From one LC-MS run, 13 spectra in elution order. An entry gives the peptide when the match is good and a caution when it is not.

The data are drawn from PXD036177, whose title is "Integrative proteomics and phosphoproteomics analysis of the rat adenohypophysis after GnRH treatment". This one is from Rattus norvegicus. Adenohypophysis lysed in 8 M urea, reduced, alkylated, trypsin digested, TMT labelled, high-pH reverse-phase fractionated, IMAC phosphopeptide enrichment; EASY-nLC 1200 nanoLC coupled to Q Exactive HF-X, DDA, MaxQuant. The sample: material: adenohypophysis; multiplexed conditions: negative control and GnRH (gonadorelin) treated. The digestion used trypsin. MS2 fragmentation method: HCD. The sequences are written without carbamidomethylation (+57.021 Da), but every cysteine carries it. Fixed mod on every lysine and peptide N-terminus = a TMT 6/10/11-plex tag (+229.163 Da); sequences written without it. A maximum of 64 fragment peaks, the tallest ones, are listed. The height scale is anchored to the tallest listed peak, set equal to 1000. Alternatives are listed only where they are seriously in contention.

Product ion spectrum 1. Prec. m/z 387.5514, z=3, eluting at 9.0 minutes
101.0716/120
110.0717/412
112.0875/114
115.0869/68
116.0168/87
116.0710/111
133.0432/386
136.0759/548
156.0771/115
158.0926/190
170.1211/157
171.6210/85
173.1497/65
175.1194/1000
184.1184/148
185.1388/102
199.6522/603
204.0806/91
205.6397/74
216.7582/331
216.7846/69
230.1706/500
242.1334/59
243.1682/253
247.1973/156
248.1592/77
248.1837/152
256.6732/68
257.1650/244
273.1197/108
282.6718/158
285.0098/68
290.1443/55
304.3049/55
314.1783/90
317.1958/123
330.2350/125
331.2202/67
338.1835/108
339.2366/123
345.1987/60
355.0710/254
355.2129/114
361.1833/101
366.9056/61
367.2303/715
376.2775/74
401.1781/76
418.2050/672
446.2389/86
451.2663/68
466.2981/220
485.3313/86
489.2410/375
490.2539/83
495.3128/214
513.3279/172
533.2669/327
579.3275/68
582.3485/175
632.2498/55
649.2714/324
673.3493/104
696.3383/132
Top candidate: HSQQLYR (leaning)
Matched peaks: 175.1194 = y1, 367.2303 = b1, 136.0759 = imm(Y), 230.1706 = intact tag, 110.0717 = imm(H), 158.0926 = y1-NH3, 184.1184 = b1++, 339.2366 = a1, 101.0716 = imm(Q), 112.0875 = imm(R-NH3), 338.1835 = y2, 451.2663 = y3, 579.3275 = y4

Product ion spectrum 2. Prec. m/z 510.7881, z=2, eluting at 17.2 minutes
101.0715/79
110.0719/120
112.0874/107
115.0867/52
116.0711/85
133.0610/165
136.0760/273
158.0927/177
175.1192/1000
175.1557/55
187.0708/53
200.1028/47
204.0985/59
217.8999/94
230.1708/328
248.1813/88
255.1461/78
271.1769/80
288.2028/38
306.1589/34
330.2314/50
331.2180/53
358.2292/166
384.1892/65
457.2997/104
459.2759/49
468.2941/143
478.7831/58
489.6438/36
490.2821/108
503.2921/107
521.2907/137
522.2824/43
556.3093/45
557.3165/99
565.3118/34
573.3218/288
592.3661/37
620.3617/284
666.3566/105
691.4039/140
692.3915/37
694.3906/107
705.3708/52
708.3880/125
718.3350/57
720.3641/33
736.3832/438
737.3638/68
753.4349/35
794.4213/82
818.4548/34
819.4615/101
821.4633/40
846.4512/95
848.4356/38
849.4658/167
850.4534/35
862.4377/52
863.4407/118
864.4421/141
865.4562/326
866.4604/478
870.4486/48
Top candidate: AGVYPER (tentative)
Matched peaks: 175.1192 = y1, 230.1708 = intact tag, 620.3617 = b4, 136.0760 = imm(Y), 158.0927 = y1-NH3, 358.2292 = b2, 112.0874 = imm(R-NH3), 457.2997 = b3, 846.4512 = b6, 384.1892 = y3-NH3, 330.2314 = a2, 592.3661 = a4, 720.3641 = y6

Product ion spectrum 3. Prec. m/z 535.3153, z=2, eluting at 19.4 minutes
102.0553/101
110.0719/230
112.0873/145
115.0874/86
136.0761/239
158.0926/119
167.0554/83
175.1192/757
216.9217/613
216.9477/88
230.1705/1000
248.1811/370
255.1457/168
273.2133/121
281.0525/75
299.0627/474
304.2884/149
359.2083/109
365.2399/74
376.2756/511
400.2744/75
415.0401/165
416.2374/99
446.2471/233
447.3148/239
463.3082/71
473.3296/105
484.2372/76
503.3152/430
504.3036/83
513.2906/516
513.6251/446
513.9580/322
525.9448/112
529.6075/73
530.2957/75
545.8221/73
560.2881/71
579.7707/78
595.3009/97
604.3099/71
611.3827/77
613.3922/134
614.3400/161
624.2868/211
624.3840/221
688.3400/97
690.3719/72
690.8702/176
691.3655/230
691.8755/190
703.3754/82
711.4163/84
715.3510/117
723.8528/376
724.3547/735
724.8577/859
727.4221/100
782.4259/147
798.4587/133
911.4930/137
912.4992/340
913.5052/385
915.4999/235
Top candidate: ESPAPALR (leaning)
Matched peaks: 230.1705 = intact tag, 175.1192 = y1, 446.2471 = b2, 624.3840 = y6, 614.3400 = b4, 782.4259 = b6, 112.0873 = imm(R-NH3), 158.0926 = y1-NH3, 102.0553 = imm(E), 711.4163 = y7

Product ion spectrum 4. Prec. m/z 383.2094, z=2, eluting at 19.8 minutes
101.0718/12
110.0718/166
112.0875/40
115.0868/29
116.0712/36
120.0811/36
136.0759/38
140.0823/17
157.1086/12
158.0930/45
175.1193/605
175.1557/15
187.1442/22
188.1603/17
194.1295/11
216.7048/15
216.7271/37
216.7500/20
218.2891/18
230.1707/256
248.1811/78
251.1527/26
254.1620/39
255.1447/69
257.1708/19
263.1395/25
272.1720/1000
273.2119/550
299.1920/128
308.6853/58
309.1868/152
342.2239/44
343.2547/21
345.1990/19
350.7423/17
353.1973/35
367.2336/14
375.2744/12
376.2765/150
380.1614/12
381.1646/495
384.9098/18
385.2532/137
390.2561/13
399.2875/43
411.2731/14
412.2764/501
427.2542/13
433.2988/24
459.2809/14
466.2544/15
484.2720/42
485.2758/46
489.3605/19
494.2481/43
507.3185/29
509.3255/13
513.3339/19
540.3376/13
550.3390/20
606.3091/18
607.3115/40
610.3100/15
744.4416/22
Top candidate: unassigned

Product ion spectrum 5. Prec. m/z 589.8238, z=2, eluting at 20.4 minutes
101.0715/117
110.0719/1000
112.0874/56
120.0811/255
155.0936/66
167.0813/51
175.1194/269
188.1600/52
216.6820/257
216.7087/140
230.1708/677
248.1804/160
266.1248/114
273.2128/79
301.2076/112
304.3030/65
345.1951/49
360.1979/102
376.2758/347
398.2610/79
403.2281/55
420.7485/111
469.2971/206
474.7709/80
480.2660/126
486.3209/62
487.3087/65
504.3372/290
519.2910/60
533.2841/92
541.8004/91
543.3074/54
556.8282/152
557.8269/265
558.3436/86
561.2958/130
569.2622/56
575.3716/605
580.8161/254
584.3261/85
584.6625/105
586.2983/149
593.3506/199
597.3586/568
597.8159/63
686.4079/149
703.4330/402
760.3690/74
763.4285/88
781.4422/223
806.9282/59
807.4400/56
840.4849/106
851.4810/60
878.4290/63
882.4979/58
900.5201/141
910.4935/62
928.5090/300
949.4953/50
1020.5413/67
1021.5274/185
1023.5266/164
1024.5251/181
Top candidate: no confident match

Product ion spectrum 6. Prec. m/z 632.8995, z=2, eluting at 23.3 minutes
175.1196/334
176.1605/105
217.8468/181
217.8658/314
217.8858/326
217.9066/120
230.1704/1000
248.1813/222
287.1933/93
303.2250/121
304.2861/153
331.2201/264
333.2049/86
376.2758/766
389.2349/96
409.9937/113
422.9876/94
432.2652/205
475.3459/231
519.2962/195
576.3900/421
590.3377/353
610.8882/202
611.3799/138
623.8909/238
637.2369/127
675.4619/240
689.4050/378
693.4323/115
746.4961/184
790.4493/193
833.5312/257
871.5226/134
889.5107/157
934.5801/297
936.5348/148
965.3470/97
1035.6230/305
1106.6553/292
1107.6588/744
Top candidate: TSATLSVK (tentative)
Matched peaks: 230.1704 = intact tag, 376.2758 = y1, 590.3377 = b4, 934.5801 = y7, 331.2201 = b1, 675.4619 = y4, 623.8909 = precursor-H2O++, 475.3459 = y2, 790.4493 = b6, 889.5107 = b7, 871.5226 = b7-H2O, 303.2250 = a1

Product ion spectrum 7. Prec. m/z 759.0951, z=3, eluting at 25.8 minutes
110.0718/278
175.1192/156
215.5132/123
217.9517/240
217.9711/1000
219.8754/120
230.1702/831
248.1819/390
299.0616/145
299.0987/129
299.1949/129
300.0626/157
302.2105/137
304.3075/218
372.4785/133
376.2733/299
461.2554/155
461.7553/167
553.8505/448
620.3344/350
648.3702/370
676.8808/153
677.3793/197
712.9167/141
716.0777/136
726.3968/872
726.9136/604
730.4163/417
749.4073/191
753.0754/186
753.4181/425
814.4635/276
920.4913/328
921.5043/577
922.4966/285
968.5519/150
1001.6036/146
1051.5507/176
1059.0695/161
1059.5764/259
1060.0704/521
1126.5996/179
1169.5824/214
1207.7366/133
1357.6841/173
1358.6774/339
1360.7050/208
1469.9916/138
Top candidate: unassigned

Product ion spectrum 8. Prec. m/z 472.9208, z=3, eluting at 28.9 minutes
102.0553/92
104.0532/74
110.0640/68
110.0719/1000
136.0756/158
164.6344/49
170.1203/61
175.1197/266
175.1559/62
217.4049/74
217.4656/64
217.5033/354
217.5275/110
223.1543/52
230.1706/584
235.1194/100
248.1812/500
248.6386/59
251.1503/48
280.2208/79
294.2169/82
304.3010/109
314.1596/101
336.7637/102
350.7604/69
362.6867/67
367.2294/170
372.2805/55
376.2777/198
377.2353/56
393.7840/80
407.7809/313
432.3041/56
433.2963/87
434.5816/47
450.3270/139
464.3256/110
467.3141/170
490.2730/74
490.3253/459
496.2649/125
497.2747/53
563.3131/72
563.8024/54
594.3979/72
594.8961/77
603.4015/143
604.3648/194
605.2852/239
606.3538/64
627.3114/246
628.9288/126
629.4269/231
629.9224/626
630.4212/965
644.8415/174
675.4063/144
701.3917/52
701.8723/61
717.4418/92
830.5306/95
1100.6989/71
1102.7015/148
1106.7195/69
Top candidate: FLNAHDSLDR (tentative)
Matched peaks: 110.0719 = imm(H), 230.1706 = intact tag, 490.3253 = b2, 175.1197 = y1, 605.2852 = y5, 604.3648 = b3, 675.4063 = b4, 377.2353 = b1

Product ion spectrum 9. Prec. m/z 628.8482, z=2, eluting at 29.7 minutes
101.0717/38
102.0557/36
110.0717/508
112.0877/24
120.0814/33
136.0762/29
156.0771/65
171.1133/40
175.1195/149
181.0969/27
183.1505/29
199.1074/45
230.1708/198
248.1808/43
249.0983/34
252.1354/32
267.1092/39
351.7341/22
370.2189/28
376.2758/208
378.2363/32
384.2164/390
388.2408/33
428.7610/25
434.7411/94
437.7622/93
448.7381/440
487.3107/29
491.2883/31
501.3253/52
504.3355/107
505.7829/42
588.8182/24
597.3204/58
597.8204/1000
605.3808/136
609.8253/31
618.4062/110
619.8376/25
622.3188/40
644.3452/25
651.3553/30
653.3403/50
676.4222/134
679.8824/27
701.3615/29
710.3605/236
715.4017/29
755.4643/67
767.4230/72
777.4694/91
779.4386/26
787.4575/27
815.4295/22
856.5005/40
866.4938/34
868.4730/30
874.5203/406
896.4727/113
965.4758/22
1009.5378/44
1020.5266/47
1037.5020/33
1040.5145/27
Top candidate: not identified
Part of the spectrum fits: ASIEHELPTATQK, 3+, precursor 628.36. Ions: 376.2758 = y1, 388.2408 = b2, 501.3253 = b3, 504.3355 = y2, 605.3808 = y3, 676.4222 = y4, 767.4230 = b5, 777.4694 = y5, 874.5203 = y6, 896.4727 = b6

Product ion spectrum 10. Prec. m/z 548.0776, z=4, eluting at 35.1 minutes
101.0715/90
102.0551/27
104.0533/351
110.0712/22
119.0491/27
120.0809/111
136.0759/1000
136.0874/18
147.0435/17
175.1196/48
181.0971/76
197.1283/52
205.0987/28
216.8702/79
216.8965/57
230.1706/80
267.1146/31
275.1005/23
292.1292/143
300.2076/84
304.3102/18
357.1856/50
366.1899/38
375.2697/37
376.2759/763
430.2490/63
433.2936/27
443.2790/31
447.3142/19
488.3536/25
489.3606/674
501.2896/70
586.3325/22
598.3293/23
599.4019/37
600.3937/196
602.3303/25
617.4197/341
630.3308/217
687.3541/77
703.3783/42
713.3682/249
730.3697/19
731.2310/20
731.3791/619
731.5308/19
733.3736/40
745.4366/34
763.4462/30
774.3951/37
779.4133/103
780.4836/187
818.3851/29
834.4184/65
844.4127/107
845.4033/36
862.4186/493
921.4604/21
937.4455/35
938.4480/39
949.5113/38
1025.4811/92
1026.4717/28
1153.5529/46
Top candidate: not identified

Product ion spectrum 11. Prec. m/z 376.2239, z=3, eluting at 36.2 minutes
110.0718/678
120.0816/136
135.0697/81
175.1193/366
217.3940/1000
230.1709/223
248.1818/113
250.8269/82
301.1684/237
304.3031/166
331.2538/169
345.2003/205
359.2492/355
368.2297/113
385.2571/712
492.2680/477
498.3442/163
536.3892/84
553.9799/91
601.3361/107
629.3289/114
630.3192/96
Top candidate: DFHLPLR (leaning)
Matched peaks: 385.2571 = y3, 110.0718 = imm(H), 492.2680 = b2, 175.1193 = y1, 230.1709 = intact tag, 345.2003 = b1, 498.3442 = y4, 120.0816 = imm(F), 629.3289 = b3, 368.2297 = y3-NH3, 601.3361 = a3

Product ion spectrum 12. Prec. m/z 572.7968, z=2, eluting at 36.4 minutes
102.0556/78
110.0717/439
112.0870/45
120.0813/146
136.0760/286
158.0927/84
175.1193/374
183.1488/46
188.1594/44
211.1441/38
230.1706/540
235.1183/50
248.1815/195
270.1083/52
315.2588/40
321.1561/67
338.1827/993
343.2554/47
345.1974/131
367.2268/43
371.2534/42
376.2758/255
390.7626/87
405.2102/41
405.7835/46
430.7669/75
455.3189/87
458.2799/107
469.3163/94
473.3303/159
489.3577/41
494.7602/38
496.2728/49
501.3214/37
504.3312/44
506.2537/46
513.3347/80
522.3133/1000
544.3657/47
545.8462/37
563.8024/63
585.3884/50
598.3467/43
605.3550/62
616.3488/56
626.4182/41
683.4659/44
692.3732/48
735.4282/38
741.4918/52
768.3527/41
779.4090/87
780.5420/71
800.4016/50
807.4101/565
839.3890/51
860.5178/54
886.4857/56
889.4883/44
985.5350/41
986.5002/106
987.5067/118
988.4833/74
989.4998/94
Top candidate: DLFSDYR (leaning)
Matched peaks: 338.1827 = y2, 807.4101 = b5, 230.1706 = intact tag, 175.1193 = y1, 136.0760 = imm(Y), 120.0813 = imm(F), 345.1974 = b1, 458.2799 = b2, 158.0927 = y1-NH3, 321.1561 = y2-NH3, 605.3550 = b3, 800.4016 = y6, 692.3732 = b4, 112.0870 = imm(R-NH3)

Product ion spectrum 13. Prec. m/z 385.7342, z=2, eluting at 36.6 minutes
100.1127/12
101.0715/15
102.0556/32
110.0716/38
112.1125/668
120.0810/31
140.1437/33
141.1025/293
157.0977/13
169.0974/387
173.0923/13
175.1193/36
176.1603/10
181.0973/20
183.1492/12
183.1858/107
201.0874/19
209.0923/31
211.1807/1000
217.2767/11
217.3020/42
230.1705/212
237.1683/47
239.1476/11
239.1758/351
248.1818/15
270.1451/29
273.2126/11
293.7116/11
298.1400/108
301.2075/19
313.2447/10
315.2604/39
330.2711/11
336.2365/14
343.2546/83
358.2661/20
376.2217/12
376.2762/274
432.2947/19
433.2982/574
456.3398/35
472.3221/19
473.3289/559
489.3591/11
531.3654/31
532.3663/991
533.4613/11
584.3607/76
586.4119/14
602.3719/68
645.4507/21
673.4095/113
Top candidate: unknown